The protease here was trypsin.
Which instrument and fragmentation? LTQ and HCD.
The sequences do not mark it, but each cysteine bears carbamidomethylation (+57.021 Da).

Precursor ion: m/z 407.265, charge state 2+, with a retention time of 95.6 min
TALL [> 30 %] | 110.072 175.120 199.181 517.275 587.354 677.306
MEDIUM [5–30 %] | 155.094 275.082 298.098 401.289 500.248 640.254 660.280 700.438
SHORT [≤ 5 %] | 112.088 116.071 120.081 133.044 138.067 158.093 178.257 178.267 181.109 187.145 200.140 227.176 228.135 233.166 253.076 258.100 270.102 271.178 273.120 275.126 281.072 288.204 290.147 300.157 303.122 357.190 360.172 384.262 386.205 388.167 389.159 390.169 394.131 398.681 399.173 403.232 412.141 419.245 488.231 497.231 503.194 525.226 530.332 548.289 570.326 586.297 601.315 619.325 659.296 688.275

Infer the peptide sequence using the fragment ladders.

Charge 2+ and m/z 407.265 put the neutral mass of the precursor at 812.515 Da.

y ions in order from the C-terminus, measured from water plus a proton (19.018):
y1 175.120: +156.102 = R
y2 288.204: +113.084 = L/I
y3 401.289: +113.085 = L/I
y4 530.332: +129.043 = E
y5 587.354: +57.022 = G
y6 700.438: +113.084 = L/I
End of the y ladder to MH+: 113.08 = L/I

The peptide in the match is LIGEILR, at 812.512 Da by calculation. The masses do not tell L from I, so that choice is not read from the ladders.

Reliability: 95%
Fragment assignments: y5 587.354 | y1 175.120 | a2 199.181 | y6 700.438 | y3 401.289 | int(IGE) 300.157 | y1-NH3 158.093 | y2-NH3 271.178 | b2 227.176 | y2 288.204 | y4 530.332 | imm. R-NH3 112.088 | y5-NH3 570.326 | y3-NH3 384.262